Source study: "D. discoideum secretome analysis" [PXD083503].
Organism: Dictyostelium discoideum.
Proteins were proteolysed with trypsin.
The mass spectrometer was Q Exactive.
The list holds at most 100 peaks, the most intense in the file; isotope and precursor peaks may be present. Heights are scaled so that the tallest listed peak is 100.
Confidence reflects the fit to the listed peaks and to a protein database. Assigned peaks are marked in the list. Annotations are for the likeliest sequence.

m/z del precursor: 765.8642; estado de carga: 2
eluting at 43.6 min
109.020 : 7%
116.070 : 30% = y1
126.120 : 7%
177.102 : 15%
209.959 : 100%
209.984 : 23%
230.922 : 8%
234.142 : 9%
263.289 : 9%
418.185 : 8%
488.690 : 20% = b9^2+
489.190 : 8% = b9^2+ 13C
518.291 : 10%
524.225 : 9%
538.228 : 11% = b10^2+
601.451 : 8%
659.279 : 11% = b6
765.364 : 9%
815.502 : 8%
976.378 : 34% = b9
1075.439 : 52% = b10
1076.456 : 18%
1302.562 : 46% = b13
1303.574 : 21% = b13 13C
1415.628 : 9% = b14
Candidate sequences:
1. RGDC[Carbamidomethyl]GISDDVVAGLP 0.90
Modified residues: carbamidomethylation on C4 | Chemical formula: C62H103N19O24S | Calculated monoisotopic mass: 1529.7144 Da | Explained intensity: 49% | Backbone bonds with an ion: 5 of 14 | Protein: Cathepsin B (ctsB, Q54QD9) | Taxon: Dictyostelium discoideum | Precursor neutral mass: 1529.714 Da | Order not shown by the fragments: R1-I6, S7-D9, V11-G13